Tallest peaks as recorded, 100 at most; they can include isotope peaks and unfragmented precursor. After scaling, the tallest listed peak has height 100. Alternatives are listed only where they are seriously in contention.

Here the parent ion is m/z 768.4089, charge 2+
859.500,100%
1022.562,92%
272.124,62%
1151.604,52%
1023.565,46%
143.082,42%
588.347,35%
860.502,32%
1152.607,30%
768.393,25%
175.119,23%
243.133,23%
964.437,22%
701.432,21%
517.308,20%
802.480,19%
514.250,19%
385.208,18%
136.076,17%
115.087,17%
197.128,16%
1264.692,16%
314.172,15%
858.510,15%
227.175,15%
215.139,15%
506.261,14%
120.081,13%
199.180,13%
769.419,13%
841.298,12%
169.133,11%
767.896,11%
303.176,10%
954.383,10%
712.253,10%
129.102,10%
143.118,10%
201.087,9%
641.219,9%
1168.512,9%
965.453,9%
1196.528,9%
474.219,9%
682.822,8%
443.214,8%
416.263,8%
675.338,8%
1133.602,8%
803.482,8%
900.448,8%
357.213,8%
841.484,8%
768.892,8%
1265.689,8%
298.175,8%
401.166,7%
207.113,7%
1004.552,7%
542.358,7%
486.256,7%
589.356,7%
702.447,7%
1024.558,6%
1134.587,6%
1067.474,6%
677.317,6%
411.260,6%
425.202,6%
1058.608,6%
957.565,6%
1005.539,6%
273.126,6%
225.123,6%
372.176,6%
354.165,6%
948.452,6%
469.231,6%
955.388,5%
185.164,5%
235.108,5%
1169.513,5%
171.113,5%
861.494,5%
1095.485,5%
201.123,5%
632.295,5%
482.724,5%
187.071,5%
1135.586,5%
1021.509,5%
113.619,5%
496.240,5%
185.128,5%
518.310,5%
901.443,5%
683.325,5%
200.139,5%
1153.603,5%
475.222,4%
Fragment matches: 175.119 y1 +R, 303.176 y2 +Q, 416.263 y3 +L, 517.308 y4 +T, 588.347 y5 +A, 701.432 y6 +L, 802.480 y7 +T, 859.500 y8 +G, 1022.562 y9 +Y, 1151.604 y10 +E, 1264.692 y11 +L, 143.082 b2 +AA, 272.124 b3 +E, 385.208 b4 +L, 514.250 b5 +E, 677.317 b6 +Y, 841.484 y8-H2O, 1004.552 y9-H2O, 1005.539 y9-NH3, 1133.602 y10-H2O, 1134.587 y10-NH3, 496.240 b5-H2O, 115.087 a2, 357.213 a4, 486.256 a5, 185.128 int. LA, 197.128 int. TL-H2O, 201.087 int. AE, 215.139 int. TL, 225.123 int. EL-H2O, 243.133 int. EL, 314.172 int. AEL, 354.165 int. ELE-H2O, 372.176 int. ELE, 443.214 int. AELE, 136.076 immonium Y, 273.126 b3 13C, 518.310 y4 13C, 803.482 y7 13C, 860.502 y8 13C, 1023.565 y9 13C, 1135.586 y10-NH3 13C, 1152.607 y10 13C, 1153.603 y10 13C2, 1265.689 y11 13C
Shortlist:
* AAELEYGTLATLQR (99%)
Error: +2.7 ppm; Backbone bonds with an ion: 12 of 13; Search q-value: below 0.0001; Measured neutral mass: 1534.803 Da

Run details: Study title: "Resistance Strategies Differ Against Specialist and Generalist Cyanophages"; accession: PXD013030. The sample: organism: Synechococcus; treatment: uninfected. Protease used: trypsin. How were the spectra acquired? On Q Exactive, using HCD.